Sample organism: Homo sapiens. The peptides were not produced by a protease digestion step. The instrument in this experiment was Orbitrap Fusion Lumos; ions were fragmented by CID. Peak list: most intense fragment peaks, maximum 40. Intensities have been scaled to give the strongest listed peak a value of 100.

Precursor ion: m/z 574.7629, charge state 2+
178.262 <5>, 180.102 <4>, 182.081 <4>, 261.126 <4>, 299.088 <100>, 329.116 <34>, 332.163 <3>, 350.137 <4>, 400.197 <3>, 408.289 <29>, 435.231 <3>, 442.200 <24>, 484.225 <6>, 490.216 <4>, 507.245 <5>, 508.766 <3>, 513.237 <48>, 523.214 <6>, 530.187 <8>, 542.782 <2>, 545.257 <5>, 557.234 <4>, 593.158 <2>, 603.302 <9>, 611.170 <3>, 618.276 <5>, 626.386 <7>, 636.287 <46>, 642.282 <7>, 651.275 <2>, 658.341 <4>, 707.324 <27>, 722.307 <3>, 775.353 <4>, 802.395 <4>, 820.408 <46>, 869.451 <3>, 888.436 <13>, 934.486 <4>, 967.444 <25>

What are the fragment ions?
| m/z | ion |
|---|---|
| 182.081 | y1+ +Y |
| 329.116 | y2+ +M(+15.99) |
| 442.200 | y3+ +I |
| 513.237 | y4+ +A |
| 642.282 | y5+ +E |
| 507.245 | b4+ |
| 636.287 | b5+ +E |
| 707.324 | b6+ +A |
| 820.408 | b7+ +I |
| 967.444 | b8+ +M(+15.99) |
| 618.276 | b5-H2O+ |
| 802.395 | b7-H2O+ |
| 261.126 | int(IM(+15.99)) |
| 332.163 | int(AIM(+15.99)) |

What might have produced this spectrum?
YTELEAIM(+15.99)Y (confidence 99%)